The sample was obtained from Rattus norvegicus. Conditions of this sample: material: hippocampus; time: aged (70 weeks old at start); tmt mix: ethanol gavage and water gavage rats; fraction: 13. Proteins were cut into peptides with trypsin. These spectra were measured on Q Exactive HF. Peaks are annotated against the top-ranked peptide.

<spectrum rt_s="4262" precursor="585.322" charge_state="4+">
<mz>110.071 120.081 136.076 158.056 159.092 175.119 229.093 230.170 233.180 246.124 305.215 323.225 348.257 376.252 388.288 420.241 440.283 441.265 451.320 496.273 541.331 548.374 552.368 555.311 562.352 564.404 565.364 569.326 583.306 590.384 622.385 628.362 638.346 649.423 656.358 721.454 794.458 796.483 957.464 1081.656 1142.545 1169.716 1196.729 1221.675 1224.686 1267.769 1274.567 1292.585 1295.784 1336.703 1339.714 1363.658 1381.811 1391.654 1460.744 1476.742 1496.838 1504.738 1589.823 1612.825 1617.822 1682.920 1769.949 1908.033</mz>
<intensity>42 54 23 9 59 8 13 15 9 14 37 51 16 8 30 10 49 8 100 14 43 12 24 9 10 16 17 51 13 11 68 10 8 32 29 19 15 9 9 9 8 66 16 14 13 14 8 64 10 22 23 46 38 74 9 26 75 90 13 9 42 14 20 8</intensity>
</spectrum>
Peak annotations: -
First choice: unassigned
Measured neutral mass: 2337.259 Da